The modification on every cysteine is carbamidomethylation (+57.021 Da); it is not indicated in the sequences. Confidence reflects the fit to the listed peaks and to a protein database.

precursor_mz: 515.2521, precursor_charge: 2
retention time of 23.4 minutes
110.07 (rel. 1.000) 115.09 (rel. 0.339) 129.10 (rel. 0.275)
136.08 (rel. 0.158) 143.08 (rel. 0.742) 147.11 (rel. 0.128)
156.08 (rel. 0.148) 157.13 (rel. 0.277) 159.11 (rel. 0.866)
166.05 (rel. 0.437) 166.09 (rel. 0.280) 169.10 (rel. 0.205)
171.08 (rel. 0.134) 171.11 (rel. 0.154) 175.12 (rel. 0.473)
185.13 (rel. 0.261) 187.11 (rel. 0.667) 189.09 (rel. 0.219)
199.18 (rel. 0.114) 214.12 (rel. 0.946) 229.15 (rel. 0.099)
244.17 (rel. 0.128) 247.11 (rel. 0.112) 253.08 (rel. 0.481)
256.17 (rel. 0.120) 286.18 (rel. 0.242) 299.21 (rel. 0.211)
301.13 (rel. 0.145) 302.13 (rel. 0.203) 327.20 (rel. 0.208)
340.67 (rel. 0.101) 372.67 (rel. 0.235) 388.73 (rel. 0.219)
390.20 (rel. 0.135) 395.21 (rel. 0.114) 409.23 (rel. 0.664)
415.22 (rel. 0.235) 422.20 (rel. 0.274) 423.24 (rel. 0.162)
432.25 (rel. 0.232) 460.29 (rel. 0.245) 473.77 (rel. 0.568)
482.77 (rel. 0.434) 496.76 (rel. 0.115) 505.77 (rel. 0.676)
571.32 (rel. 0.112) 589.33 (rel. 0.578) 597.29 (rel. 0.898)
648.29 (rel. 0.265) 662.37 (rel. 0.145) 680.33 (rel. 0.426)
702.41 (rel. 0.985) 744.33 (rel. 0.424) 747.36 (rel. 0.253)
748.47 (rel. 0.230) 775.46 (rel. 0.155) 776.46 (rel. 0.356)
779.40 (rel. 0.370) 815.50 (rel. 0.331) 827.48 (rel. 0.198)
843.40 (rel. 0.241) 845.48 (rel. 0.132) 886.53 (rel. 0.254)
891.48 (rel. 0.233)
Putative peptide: SVVM(ox)GMPHR (0.98)
Modified residues: oxidation on M4; Calculated monoisotopic mass: 1028.4896 Da; Error: +0.1 ppm; Matched intensity: 35%; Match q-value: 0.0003; From protein: 2-oxoglutarate dehydrogenase, mitochondrial (A0A0F7SJU1); Protein's organism: Phaffia rhodozyma; Measured neutral mass: 1028.490 Da
Peak identities: 110.07: immonium H; 597.29: y5; 159.11: a2; 187.11: b2; 409.23: y3; 175.12: y1; 680.33: y6-64; 744.33: y6; 779.40: y7-64; 422.20: y7^2+; 286.18: b3; 843.40: y7; 372.67: y6^2+; 169.10: b2-18; 390.20: y7-64^2+; 340.67: y6-64^2+

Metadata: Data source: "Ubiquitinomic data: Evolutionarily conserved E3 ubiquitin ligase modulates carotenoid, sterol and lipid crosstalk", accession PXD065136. Species sampled: Phaffia rhodozyma. Sample details: strain: CBS 6938; material: cells; time: 12 h culture; extract: K-ε-GG ubiquitin remnant peptide enrichment. Digestion enzyme: trypsin. Instrument = Q Exactive HF-X; fragmentation = HCD.